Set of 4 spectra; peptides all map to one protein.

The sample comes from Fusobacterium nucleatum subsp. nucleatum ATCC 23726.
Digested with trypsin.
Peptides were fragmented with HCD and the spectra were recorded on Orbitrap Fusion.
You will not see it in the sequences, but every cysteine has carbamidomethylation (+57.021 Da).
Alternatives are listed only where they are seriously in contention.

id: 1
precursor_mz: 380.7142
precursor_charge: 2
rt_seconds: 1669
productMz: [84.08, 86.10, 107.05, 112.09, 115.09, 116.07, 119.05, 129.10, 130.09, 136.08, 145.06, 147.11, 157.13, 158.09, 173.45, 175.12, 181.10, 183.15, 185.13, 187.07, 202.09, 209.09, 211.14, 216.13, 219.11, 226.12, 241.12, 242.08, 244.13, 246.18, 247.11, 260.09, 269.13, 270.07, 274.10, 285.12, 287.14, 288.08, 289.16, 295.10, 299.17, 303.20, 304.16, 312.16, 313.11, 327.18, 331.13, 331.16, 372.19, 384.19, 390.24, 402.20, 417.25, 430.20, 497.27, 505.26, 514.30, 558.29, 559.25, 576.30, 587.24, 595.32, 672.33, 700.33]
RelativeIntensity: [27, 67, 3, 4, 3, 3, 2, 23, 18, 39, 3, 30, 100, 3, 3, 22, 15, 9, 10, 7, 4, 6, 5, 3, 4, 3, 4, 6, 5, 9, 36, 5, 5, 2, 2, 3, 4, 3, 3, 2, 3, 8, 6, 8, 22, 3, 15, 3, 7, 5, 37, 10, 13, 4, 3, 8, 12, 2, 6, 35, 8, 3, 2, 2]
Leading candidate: AIADSGVK (confidence 99%)
Assignments: immonium K-NH3 84.08 | immonium L/I 86.10 | y1-H2O 129.10 | y1-NH3 130.09 | internal SG 145.06 | y1 147.11 | a2 157.13 | b2 185.13 | internal AD 187.07 | internal DSG-H2O 242.08 | y5-H2O++ 244.13 | y2 246.18 | internal DSG 260.09 | internal ADS 274.10 | y3 303.20 | internal ADSG 331.13 | y4 390.24 | y5 505.26 | y6-H2O 558.29 | y6 576.30

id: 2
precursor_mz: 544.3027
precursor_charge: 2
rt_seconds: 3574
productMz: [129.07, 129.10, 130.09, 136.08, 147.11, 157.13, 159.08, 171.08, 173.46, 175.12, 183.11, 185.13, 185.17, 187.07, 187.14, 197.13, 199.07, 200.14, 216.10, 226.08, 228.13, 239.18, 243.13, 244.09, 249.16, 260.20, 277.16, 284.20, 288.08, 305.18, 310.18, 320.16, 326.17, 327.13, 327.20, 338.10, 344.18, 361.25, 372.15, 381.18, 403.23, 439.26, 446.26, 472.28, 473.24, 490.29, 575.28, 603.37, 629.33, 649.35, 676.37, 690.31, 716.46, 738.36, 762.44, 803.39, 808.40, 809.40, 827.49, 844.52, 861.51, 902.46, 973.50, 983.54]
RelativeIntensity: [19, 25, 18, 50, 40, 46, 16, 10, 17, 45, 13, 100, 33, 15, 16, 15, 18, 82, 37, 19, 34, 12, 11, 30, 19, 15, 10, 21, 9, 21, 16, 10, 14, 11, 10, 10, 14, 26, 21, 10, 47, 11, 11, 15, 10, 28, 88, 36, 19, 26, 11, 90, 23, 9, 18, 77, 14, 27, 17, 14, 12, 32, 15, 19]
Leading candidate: NEQIIETIK (confidence 99%)
Assignments: y1-H2O 129.10 | y1-NH3 130.09 | y1 147.11 | a2 216.10 | b2-H2O 226.08 | b2 244.09 | y2 260.20 | internal IET-H2O 326.17 | internal IET 344.18 | y3 361.25 | b3 372.15 | y4-H2O 472.28 | y4 490.29 | y5 603.37 | y6 716.46 | y7-NH3 827.49 | y7 844.52
Apparently also in the isolation window: LAVIDGDVER [z=2] - y1 175.12 | b2 185.13 | b3 284.20 | y3 403.23 | y5 575.28 | y6 690.31 | y7 803.39 | y8 902.46 | y9 973.50

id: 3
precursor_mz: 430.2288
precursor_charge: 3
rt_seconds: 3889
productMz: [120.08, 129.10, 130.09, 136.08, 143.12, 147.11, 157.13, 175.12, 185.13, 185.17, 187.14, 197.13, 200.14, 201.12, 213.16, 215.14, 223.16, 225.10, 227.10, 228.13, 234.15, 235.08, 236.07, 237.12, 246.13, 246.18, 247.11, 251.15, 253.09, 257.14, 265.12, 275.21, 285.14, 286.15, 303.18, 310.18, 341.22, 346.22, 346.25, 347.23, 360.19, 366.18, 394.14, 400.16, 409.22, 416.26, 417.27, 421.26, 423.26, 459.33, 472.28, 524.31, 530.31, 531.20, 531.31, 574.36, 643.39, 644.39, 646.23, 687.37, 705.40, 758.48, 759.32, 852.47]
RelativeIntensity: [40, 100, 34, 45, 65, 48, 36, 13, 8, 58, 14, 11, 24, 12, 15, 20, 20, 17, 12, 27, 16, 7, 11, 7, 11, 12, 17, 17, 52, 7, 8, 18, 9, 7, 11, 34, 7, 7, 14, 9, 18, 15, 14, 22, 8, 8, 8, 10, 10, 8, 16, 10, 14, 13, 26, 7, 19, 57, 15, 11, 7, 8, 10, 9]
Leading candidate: ALDHFMDLAKK (confidence 99%)
Assignments: immonium F 120.08 | y1-H2O 129.10 | y1-NH3 130.09 | y1 147.11 | a2 157.13 | b2 185.13 | y2 275.21 | y3 346.25 | y4 459.33 | y5 574.36 | y6 705.40 | y7 852.47

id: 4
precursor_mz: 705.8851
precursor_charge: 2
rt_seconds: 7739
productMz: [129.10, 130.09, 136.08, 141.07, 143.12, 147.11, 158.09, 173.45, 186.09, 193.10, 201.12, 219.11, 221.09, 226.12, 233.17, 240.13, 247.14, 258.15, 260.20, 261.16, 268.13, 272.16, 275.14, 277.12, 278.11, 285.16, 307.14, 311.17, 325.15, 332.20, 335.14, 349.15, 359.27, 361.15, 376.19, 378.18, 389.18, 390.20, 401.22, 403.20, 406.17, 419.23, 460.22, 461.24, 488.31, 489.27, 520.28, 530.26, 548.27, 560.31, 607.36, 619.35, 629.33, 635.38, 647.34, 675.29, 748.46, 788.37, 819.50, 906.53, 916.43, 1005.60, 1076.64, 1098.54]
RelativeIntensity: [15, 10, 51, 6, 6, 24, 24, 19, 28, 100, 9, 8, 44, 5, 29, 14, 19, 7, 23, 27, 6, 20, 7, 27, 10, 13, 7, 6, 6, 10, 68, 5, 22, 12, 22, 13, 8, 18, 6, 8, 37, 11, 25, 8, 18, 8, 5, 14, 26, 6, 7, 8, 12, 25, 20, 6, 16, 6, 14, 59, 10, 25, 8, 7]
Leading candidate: GYNAVSALFEVLK (confidence 99%)
Assignments: y1-H2O 129.10 | y1-NH3 130.09 | immonium Y 136.08 | y1 147.11 | internal NA-CO 158.09 | internal NA 186.09 | a2 193.10 | b2 221.09 | internal LF-CO 233.17 | internal AVS-H2O 240.13 | internal AVS 258.15 | y2 260.20 | internal LF 261.16 | internal SAL 272.16 | internal FE 277.12 | internal YN 278.11 | internal NAV 285.16 | a3 307.14 | internal ALF 332.20 | b3 335.14 | internal YNA 349.15 | y3 359.27 | internal FEV 376.19 | a4 378.18 | internal LFE 390.20 | b4 406.17 | internal SALF 419.23 | internal ALFE 461.24 | y4 488.31 | internal LFEV 489.27 | y5 635.38 | y6 748.46 | y7 819.50 | y8 906.53 | y9 1005.60 | y10 1076.64

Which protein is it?
Putative dipeptidase (pepD2, D5RFX7).

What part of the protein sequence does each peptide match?
ALDHFMDLAKK (44-54), AIADSGVK (128-135), GYNAVSALFEVLK (260-272), NEQIIETIK (341-349).

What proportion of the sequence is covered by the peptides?
9%, that is 41 of 452 residues.